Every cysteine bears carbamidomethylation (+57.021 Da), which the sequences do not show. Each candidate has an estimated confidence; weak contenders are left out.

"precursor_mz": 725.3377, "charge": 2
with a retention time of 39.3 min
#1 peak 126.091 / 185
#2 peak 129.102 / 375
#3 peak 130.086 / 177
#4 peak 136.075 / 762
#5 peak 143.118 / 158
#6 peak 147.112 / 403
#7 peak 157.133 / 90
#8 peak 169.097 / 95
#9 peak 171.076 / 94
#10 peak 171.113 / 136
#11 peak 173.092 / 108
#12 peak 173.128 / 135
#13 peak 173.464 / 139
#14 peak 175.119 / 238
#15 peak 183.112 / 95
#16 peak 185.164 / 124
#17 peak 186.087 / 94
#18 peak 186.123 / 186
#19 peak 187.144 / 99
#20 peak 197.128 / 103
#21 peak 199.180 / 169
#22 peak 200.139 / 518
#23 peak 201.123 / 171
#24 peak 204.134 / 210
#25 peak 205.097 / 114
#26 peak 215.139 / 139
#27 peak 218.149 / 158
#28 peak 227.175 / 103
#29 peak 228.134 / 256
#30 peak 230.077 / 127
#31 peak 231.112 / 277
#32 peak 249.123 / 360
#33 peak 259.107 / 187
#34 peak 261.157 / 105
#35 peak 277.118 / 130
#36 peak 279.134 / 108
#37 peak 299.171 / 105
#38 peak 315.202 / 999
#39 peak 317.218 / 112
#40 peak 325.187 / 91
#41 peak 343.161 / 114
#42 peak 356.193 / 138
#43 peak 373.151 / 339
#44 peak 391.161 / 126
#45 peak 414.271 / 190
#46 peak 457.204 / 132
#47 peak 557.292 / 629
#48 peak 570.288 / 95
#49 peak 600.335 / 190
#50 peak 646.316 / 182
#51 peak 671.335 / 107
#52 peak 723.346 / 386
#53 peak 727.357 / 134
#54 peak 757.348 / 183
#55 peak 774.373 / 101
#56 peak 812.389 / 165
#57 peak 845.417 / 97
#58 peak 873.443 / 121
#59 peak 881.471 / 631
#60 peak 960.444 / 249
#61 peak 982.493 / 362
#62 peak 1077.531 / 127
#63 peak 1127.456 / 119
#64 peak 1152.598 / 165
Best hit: EFNVDNMGEVPAK, 99%
Chemical formula: C62H96N16O22S; Theoretical neutral mass: 1448.6606 Da; Precursor neutral mass: 1448.661 Da; Order taken from the database: E1-F2, N6-M7, G8-E9
Marked peaks: 129.102: y1-H2O; 130.086: y1-NH3; 147.112: y1; 200.139: y2-H2O; 201.123: y2-NH3; 218.149: y2; 249.123: a2; 259.107: b2-H2O; 277.118: b2; 315.202: y3; 373.151: b3-H2O; 391.161: b3; 414.271: y4; 600.335: y6; 845.417: y8; 960.444: y9

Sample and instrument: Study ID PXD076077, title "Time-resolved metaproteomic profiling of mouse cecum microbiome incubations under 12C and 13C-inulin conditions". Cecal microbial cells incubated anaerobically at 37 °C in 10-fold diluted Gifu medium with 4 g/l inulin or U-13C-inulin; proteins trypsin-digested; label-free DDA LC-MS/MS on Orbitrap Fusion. Proteolysis: trypsin. Run on Orbitrap Fusion, fragmented with HCD.